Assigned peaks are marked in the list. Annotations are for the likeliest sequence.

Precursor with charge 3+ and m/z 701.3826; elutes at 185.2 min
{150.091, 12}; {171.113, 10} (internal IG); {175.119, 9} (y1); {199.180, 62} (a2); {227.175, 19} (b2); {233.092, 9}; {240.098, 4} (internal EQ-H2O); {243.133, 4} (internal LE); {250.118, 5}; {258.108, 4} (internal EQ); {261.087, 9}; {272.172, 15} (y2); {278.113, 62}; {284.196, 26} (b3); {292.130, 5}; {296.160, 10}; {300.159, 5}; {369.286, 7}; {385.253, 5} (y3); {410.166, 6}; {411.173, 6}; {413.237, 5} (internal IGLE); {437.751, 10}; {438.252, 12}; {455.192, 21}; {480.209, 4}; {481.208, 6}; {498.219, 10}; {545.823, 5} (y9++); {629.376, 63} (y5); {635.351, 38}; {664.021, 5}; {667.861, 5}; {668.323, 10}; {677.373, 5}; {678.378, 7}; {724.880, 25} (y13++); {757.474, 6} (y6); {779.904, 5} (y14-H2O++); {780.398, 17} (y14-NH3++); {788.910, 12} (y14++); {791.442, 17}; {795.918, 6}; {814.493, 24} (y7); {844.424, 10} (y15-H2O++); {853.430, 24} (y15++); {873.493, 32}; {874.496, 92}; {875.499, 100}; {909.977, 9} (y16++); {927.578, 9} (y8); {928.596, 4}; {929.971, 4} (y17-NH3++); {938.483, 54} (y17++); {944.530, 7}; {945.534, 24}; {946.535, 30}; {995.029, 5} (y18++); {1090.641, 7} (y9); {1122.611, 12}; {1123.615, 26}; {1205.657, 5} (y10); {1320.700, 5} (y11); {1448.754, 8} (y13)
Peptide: IIGLEQGADDYLGKPFLPR 0.99
Modified residues: none
Calculated mass: 2101.1208 Da
Precursor mass error: +2.5 ppm
Intensity explained: 43%
Neutral mass: 2101.126 Da

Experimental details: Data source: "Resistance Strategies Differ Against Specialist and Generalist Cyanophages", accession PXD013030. Sample conditions: organism: Synechococcus; treatment: cyanophage infection. Protease: trypsin. Instrument: Q Exactive (fragmentation by HCD).